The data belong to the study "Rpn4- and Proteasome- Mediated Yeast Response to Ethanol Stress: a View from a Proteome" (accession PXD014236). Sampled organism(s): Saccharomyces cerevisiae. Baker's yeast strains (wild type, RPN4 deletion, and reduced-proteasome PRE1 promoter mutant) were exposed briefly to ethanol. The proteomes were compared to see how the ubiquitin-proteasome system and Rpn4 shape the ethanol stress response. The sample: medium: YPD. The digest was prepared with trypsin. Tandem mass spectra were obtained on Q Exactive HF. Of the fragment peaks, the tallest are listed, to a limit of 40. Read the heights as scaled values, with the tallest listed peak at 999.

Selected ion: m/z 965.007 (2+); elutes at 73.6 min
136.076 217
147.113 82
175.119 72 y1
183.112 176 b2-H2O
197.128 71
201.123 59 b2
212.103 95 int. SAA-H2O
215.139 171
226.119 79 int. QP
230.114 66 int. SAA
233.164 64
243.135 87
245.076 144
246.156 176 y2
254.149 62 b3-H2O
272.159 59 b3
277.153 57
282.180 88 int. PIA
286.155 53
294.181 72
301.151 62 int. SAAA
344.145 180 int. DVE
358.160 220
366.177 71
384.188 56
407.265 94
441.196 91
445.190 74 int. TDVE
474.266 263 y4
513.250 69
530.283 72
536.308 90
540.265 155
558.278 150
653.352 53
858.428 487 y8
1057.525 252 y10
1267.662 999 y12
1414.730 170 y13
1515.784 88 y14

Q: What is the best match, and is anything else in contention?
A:
#1 LSAAATFPIAQPATDVEAR: 0.99

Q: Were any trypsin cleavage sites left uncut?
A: None.

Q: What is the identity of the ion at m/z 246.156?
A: The ion at m/z 246.156 is y2, corresponding to the last 2 residues (AR), charge 1+.